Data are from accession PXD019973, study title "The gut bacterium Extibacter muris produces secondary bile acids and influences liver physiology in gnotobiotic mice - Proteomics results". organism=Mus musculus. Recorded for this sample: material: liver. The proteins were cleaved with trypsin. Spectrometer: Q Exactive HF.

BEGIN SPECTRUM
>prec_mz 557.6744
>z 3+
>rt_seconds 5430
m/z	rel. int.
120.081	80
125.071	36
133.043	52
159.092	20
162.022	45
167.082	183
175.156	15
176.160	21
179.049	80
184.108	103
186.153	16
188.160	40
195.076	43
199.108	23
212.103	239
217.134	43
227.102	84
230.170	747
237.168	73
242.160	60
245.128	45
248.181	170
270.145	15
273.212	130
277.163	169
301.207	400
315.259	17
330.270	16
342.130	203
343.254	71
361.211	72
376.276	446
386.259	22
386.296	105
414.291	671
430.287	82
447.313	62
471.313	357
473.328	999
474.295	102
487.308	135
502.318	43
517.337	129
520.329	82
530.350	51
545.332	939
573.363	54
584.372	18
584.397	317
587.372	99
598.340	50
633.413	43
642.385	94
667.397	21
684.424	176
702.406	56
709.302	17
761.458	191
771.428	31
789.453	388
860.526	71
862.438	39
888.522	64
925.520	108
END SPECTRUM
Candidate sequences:
- [+229.1629]-ALMPFVVPNPK[+229.1629] 99%
Mods: a TMT 6/10/11-plex tag on the N-terminus and a TMT 6/10/11-plex tag on K11
Chemical formula: C74[13C]8H133N15[15N]2O17S
Monoisotopic mass: 1669.9995 Da
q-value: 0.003
Taxon: Mus musculus
Observed mass: 1670.001 Da
Residues the ladder does not order: none
Annotated peaks: y1 (376.276) | y2 (473.328) | y2^2+ (237.168) | y3 (587.372) | y4 (684.424) | b1 (301.207) | b2 (414.291) | b3 (545.332) | b4 (642.385) | b5 (789.453) | b6 (888.522) | y4-NH3 (667.397) | a1 (273.212) | a2 (386.296) | a3 (517.337) | a5 (761.458) | a6 (860.526) | int(PN-CO) (184.108) | int(PN) (212.103) | int(PF-CO) (217.134) | int(PF) (245.128) | imm(F) (120.081) | cleaved tag (230.170)